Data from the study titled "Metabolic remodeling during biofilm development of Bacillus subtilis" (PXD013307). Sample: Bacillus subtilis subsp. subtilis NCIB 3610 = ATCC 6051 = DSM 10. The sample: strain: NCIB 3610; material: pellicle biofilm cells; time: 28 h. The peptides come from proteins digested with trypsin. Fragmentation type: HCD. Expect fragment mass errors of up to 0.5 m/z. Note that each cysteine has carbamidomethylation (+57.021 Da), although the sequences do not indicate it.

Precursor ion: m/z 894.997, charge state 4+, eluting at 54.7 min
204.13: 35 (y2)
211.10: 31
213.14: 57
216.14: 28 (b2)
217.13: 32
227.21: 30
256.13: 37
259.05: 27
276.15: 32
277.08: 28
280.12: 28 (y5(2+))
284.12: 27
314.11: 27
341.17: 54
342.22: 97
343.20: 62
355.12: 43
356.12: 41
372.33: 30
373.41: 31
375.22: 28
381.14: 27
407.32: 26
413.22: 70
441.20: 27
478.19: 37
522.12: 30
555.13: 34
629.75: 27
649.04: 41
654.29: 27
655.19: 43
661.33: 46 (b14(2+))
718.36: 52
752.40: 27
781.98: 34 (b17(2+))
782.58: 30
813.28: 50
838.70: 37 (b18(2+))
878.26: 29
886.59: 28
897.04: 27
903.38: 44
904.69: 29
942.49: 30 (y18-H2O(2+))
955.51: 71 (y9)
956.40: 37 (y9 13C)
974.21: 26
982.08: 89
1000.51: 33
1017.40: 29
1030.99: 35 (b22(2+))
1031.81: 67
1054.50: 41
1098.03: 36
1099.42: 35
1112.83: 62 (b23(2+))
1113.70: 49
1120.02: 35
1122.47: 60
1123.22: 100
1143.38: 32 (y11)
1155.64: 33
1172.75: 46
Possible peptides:
* KSSPRPSIPAGSVGIAGLQTGVYPISTPGGWQLIGK - highly likely
Modifications: none
Calculated monoisotopic mass: 3575.9464 Da
Backbone bonds with an ion: 10 of 35
Protein match: 5-oxoprolinase subunit B (pxpB, P60495)
Organism: Bacillus subtilis
Precursor neutral mass: 3575.959 Da